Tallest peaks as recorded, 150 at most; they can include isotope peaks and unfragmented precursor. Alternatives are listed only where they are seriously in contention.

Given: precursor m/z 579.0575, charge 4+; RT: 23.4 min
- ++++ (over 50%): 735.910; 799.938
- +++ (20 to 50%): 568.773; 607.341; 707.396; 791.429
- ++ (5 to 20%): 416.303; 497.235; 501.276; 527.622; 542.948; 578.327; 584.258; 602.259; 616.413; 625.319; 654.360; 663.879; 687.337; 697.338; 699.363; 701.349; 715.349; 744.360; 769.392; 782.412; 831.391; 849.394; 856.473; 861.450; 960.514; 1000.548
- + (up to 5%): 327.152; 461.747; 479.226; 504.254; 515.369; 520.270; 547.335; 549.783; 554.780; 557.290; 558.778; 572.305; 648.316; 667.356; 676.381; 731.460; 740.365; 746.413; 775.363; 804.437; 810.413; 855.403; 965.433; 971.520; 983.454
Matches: {"TPQC[+71.0371]TIQGSIGRPGDDTVLKR": "70%"}
Precursor neutral mass: 2312.201 Da
Interpreted peaks: {"416.303": "y3", "515.369": "y4", "584.258": "b5-H2O", "602.259": "b5", "607.341": "y11++", "616.413": "y5", "663.879": "y12++", "697.338": "b6-H2O", "707.396": "y13++", "715.349": "b6", "735.910": "y14++", "791.429": "y15-NH3++", "799.938": "y15++", "849.394": "b16++", "856.473": "y16++", "1000.548": "y9"}

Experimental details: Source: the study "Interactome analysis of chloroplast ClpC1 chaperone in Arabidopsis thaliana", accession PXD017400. The sample derives from Arabidopsis thaliana. The sample: material: rosette leaf, StrepTactin affinity eluate. Enzymatic digestion was performed using trypsin. The mass spectrometer used for acquisition was Q Exactive.